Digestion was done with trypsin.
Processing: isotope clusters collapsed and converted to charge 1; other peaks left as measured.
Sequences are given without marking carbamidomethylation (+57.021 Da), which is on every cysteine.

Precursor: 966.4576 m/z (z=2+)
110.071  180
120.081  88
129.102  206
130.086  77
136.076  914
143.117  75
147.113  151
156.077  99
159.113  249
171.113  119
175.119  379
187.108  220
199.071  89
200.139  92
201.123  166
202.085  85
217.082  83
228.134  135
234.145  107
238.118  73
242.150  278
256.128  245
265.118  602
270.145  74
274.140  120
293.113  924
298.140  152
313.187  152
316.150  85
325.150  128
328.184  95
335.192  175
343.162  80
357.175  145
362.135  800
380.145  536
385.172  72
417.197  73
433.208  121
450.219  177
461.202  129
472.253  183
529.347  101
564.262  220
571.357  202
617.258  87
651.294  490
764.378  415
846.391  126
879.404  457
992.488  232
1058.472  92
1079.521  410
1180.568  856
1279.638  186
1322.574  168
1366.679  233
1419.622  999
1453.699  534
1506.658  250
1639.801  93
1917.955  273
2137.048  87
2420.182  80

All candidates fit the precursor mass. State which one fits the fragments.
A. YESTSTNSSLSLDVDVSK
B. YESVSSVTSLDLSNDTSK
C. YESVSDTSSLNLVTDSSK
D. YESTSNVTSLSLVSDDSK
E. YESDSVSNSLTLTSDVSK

B
Matched b and y ions per candidate: 5 for A, 17 for B, 7 for C, 5 for D and 5 for E.

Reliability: very high
Fragment assignments: 147.113 = y_1 +K; 234.145 = y_2 +S; 335.192 = y_3 +T; 450.219 = y_4 +D; 564.262 = y_5 +N; 651.294 = y_6 +S; 764.378 = y_7 +L; 879.404 = y_8 +D; 992.488 = y_9 +L; 1079.521 = y_10 +S; 1180.568 = y_11 +T; 1279.638 = y_12 +V; 1366.679 = y_13 +S; 1453.699 = y_14 +S; 1639.801 = y_16 +SV; 293.113 = b_2 +YE; 380.145 = b_3 +S; 129.102 = y_1-H2O; 130.086 = y_1-NH3; 362.135 = b_3-H2O; 461.202 = b_4-H2O; 265.118 = a_2; 159.113 = int SV-CO; 187.108 = int SV; 199.071 = int ES-H2O; 201.123 = int VT; 217.082 = int ES; 256.128 = int SVS-H2O; 274.140 = int SVS; 298.140 = int ESV-H2O; 316.150 = int ESV; 417.197 = int TSLD; 136.076 = imm(Y)